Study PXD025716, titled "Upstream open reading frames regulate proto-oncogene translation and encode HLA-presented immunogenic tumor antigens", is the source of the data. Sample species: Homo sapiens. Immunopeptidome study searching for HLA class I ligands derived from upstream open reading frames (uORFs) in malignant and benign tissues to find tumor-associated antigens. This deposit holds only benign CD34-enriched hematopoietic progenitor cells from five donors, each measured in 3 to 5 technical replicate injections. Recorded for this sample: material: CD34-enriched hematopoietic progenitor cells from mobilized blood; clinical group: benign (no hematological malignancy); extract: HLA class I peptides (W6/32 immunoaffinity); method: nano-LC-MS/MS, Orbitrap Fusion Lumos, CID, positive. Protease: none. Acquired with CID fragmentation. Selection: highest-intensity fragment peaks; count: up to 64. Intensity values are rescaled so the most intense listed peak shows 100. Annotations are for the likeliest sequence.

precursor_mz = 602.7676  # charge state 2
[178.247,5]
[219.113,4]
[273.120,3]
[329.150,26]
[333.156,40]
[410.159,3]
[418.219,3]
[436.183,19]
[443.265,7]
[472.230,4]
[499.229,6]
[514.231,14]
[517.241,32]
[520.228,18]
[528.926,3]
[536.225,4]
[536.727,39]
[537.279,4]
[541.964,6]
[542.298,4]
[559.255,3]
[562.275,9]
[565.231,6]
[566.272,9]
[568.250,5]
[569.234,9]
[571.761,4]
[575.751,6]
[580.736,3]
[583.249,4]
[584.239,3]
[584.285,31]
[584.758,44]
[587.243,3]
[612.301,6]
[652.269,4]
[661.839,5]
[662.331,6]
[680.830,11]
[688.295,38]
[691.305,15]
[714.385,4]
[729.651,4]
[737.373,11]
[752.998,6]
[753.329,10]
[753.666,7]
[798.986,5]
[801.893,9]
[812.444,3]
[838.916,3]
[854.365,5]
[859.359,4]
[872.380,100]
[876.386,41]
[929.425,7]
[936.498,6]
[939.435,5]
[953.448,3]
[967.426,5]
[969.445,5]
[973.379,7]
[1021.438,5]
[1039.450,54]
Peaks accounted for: y2 +YF = 329.150, y4 +GQ = 514.231, y6 +SS = 688.295, y8 +PS = 872.380, b2 +FA = 219.113, b3 +N = 333.156, b5 +PS = 517.241, b7 +SS = 691.305, b9 +GQ = 876.386, b10 +Y = 1039.450, y5-18 = 583.249, y5-17 = 584.239, y8-18 = 854.365, b5-18 = 499.229, b6-17 = 587.243, b9-17 = 859.359, b10-18 = 1021.438, int SGQ = 273.120, int SGQY = 436.183
What it could be:
- FANPSSSGQYF [confident, 99%]
Elemental formula: C55H73N13O18 | Precursor error: +0.8 ppm | Share of listed intensity explained: 54% | Bonds covered: 6 of 10 | Protein match: Serine/threonine-protein phosphatase 4 regulatory subunit 1 (PPP4R1, Q8TF05) | Organism: Homo sapiens | Stretches of unproven order: F1-A2, P4-S5, G8-Q9